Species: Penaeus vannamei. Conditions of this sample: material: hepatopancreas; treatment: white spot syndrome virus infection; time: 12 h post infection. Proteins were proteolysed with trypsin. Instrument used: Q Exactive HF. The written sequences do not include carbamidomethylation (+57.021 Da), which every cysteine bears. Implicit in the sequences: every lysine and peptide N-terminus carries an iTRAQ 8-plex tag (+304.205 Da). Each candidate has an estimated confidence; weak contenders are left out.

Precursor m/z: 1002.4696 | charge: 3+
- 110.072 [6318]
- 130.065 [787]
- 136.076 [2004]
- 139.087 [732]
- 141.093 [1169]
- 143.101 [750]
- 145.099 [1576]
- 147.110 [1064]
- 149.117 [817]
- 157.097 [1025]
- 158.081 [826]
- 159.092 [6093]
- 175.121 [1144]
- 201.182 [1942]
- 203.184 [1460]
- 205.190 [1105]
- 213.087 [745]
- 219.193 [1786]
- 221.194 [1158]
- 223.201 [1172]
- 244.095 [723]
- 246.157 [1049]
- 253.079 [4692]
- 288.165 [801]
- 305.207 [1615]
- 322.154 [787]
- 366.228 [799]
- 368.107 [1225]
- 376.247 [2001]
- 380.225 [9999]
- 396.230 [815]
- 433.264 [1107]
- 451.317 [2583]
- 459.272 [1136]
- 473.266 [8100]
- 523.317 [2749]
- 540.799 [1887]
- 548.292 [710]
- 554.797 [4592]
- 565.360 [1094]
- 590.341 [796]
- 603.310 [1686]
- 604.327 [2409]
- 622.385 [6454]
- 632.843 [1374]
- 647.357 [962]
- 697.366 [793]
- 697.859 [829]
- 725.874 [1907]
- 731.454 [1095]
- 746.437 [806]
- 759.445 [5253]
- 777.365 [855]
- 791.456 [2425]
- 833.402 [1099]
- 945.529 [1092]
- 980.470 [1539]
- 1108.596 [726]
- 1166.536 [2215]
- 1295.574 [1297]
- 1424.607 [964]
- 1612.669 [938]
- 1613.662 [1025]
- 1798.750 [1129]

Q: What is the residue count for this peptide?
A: It has 23 residues.

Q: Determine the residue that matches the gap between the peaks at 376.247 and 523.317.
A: They sit 147.070 apart, and that matches phenylalanine (F) (residue mass 147.068).

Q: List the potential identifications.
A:
1. AFVHWYVGEGMEEGEFTEAREDL	99%

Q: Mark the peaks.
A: {"H immonium": 110.07, "Y immonium": 136.08, "internal-VG": 157.10, "W immonium": 159.09, "internal-GEG": 244.10, "b1": 376.25, "b4^2": 380.23, "b5^2": 473.27, "b2": 523.32, "b6^2": 554.80, "y5": 603.31, "b7^2": 604.33, "b3": 622.39, "b8^2": 632.84, "b9^2": 697.37, "b10^2": 725.87, "a4": 731.45, "b4": 759.45, "y7": 833.40, "b5": 945.53, "y8": 980.47, "b6": 1108.60, "y10": 1166.54, "y11": 1295.57, "y12": 1424.61, "y14": 1612.67, "y14 isotope": 1613.66, "y16": 1798.75}

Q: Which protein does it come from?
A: Tubulin alpha chain (C7M84_012671, A0A3R7PK45), residues 403 to 425; it is shared, with other genes numbering 3.

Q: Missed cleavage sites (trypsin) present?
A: The number of missed sites is 1: after R20.